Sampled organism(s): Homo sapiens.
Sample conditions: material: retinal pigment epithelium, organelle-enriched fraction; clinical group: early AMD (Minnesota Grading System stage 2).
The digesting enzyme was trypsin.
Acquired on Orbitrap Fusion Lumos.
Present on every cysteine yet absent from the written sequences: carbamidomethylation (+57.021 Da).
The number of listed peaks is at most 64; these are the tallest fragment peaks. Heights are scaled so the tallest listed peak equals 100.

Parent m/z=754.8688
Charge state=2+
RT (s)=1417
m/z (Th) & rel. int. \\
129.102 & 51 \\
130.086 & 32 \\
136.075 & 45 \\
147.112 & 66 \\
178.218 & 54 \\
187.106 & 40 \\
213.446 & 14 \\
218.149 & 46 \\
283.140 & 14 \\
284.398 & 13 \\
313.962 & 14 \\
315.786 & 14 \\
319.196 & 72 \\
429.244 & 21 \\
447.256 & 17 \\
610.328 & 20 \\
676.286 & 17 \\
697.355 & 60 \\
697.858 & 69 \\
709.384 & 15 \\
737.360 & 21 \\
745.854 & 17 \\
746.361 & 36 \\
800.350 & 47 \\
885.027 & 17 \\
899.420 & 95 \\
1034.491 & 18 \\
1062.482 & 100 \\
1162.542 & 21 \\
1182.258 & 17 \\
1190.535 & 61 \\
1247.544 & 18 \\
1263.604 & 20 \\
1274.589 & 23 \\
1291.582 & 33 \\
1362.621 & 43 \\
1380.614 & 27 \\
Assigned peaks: 147.112 y1, 218.149 y2, 319.196 y3, 447.256 y4, 709.384 y6, 697.355 y12^2, 800.350 b7, 899.420 b8, 1062.482 b9, 1190.535 b10, 1291.582 b11, 1362.621 b12, 129.102 y1-H2O, 130.086 y1-NH3, 429.244 y4-H2O, 187.106 a2, 1034.491 a9, 1162.542 a10, 746.361 p-NH3^2, 136.075 Imm-Y, 697.858 y12^2 13C
Top candidate: DVGNREEVYQTAK
Probability correct: 99%
Theoretical neutral mass: 1507.7267 Da
Bonds covered: 7 of 12
Order taken from the database: V2-E7